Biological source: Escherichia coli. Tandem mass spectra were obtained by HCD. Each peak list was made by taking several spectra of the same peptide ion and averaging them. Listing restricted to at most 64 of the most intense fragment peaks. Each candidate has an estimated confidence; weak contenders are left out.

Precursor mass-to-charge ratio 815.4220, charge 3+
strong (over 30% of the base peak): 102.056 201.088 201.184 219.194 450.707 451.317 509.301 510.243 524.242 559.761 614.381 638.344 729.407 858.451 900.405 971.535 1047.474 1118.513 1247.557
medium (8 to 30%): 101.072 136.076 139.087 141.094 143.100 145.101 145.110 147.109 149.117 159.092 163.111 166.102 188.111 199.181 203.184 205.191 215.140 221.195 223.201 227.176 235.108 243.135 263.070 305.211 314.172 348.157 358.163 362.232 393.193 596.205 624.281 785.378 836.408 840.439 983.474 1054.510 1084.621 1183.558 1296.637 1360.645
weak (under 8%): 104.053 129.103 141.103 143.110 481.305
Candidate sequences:
1. (+304.21)-GFEM(+15.99)DFAELLLEDYK(+304.21)	99%
Monoisotopic mass: 2443.2442 Da
Share of listed intensity explained: 66%
Bond coverage: 14 of 14
Order taken from the database: none
Annotated peaks:
y1+: 451.317
y2+: 614.381
y3+: 729.407
y4+: 858.451
y5+: 971.535
y6+: 1084.621
b1+: 362.232
b2+: 509.301
b3+: 638.344
b4+: 785.378
b5+: 900.405
b6+: 1047.474
b7+: 1118.513
b8+: 1247.557
b9+: 1360.645
y4-H2O+: 840.439
b5-CH4SO+: 836.408
b6-CH4SO+: 983.474
b7-CH4SO+: 1054.510
b8-CH4SO+: 1183.558
b9-CH4SO+: 1296.637
a2+: 481.305
internal LL-CO: 199.181
internal AE: 201.088
internal EL-CO: 215.140
internal LL: 227.176
internal EL: 243.135
internal M(+15.99)D: 263.070
internal AEL: 314.172
internal FAE: 348.157
internal LED: 358.163
immonium E: 102.056
immonium M: 104.053
immonium Y: 136.076
intact tag: 305.211